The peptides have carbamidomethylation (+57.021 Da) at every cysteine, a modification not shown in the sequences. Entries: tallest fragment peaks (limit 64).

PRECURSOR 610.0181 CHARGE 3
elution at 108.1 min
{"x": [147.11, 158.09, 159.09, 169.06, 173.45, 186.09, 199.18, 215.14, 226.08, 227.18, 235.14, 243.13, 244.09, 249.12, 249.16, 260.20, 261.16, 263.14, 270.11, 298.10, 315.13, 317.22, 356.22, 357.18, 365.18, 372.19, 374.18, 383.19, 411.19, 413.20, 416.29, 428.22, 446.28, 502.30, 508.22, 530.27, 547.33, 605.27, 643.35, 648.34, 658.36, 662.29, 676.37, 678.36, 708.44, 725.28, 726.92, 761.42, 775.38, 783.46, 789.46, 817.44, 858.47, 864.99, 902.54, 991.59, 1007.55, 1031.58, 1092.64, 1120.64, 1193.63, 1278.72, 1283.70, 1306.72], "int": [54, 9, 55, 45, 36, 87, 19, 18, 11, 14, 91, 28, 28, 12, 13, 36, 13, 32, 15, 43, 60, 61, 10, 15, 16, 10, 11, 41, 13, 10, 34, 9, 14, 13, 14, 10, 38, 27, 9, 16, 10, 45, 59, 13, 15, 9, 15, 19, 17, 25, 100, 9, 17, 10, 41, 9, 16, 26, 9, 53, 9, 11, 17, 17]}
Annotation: 147.11 [y1], 260.20 [y2], 446.28 [y3], 761.42 [y6], 858.47 [y7], 726.92 [y12^2], 783.46 [y13^2], 864.99 [y14^2], 263.14 [b2], 235.14 [a2], 413.20 [int PSVE], 159.09 [imm. W]
Putative peptide: VYILDRPIPSVEWLK - 0.99
Chemical formula: C88H138N20O22 | Calculated mass: 1827.0295 Da | Precursor mass error: +1.6 ppm | Intensity explained: 23% | Cleavages seen: 8 of 14 | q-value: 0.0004 | Protein match: DHHA1 domain protein (HMPREF0397_1870, D5RF85)
Probable second peptide in the scan: ANELLEMVGLK (2+, m/z 608.83): 186.09 [b2], 315.13 [b3], 317.22 [y3], 416.29 [y4], 428.22 [b4], 547.33 [y5], 676.37 [y6], 789.46 [y7], 902.54 [y8], 1031.58 [y9]

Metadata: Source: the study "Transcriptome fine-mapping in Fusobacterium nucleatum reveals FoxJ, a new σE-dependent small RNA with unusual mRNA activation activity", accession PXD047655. This sample is of Fusobacterium nucleatum subsp. nucleatum ATCC 23726 origin. Recorded for this sample: strain: ATCC 23726; material: cells; genome: NZ_CP028109.1. The proteins were cleaved with trypsin. Fragmentation: HCD; instrument: Orbitrap Fusion.